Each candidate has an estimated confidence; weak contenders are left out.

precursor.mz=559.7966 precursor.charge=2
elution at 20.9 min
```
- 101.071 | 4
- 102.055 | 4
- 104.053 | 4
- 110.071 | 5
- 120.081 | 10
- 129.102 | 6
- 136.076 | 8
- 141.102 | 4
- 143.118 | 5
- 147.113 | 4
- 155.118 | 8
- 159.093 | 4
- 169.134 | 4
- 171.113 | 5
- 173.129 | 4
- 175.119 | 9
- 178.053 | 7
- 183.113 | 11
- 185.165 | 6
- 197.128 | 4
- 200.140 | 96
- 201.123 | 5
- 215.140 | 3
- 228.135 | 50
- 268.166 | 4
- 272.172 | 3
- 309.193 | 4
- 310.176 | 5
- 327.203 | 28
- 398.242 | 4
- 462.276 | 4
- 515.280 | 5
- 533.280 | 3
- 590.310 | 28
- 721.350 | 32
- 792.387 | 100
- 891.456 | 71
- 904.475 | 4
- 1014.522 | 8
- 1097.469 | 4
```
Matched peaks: 104.053: Imm-M, 143.118: int(VA-CO), 171.113: int(VA), 175.119: y1, 200.140: a2, 228.135: b2, 309.193: b3-H2O, 310.176: b3-NH3, 327.203: b3, 398.242: b4, 515.280: y4-H2O, 590.310: y5, 721.350: y6, 792.387: y7, 891.456: y8
Putative IDs:
1) NLVAMGC(pam)LAR	0.70

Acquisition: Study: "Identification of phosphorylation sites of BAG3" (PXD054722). Sample species: Homo sapiens. Sample conditions: strain: HEK293; material: cells; genotype: BAG3-FLAG + empty Myc vector; extract: anti-FLAG immunoprecipitate, BAG3 gel band, trypsin digest. The enzyme used for digestion was trypsin. Mass spectrometer Q Exactive, fragmentation HCD.